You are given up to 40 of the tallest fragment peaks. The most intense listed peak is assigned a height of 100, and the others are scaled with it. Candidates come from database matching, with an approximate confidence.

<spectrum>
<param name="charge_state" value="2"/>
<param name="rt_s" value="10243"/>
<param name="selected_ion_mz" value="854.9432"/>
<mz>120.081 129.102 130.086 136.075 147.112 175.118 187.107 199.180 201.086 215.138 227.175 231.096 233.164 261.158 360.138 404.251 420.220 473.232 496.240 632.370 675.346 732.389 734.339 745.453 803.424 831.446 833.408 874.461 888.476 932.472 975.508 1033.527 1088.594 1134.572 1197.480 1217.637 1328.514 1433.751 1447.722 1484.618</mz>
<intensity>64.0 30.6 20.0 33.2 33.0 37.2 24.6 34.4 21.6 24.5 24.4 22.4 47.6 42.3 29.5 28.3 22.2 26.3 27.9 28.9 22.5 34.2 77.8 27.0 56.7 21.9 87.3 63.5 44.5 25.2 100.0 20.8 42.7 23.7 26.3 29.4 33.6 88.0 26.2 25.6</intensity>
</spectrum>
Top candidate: M[Oxidation]KSVITTVVGAADSASR (high, 99%)
Calculated mass: 1707.8825 Da; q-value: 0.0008; Order not shown by the fragments: M1-K2, S3-I5, G10-D13, S14-S16
Peak identities: 175.118 = y1 | 420.220 = y4 | 734.339 = y8 | 833.408 = y9 | 932.472 = y10 | 1033.527 = y11 | 1134.572 = y12 | 1433.751 = y15

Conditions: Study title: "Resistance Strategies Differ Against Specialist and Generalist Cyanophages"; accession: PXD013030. Recorded for this sample: organism: Synechococcus; treatment: cyanophage infection. Protease used: trypsin. Tandem mass spectra were obtained on Q Exactive by means of HCD fragmentation.